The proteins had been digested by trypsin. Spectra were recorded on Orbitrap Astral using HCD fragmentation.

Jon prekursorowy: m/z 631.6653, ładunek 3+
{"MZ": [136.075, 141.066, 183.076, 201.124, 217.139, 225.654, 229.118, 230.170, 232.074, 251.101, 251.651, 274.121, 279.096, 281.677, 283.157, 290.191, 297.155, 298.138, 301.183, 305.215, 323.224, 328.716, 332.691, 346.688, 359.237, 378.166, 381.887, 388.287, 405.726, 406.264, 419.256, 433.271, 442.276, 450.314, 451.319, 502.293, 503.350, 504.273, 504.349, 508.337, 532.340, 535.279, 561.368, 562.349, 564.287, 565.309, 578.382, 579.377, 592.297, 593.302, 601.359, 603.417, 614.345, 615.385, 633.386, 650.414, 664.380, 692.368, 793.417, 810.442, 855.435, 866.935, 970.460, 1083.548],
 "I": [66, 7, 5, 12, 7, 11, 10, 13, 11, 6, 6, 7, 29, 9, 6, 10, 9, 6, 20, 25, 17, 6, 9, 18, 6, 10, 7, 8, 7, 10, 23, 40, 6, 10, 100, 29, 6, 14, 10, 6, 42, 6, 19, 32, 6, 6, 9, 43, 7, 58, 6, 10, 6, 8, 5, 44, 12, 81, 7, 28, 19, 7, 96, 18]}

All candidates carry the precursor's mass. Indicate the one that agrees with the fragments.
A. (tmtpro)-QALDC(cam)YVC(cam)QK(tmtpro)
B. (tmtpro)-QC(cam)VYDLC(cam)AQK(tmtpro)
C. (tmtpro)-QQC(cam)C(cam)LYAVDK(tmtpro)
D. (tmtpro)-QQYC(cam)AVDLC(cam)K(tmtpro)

Option: B; peptide: (tmtpro)-QC(cam)VYDLC(cam)AQK(tmtpro).

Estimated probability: 99%
Peak identities:
| m/z | ion |
|---|---|
| 136.075 | Imm-Y |
| 201.124 | int. DL-CO |
| 229.118 | int. DL |
| 232.074 | int. C(cam)A |
| 251.101 | int. YD-CO |
| 274.121 | int. LC(cam) |
| 279.096 | int. YD |
| 281.677 | y2-NH3 2+ |
| 290.191 | y2 2+ |
| 305.215 | intact tag |
| 378.166 | int. VYD |
| 405.726 | y4 2+ |
| 433.271 | b1 |
| 451.319 | y1 |
| 561.368 | y2-H2O |
| 562.349 | y2-NH3 |
| 565.309 | a2 |
| 579.377 | y2 |
| 593.302 | b2 |
| 633.386 | y3-NH3 |
| 650.414 | y3 |
| 664.380 | a3 |
| 692.368 | b3 |
| 793.417 | y4-NH3 |
| 810.442 | y4 |
| 855.435 | b4 |
| 970.460 | b5 |
| 1083.548 | b6 |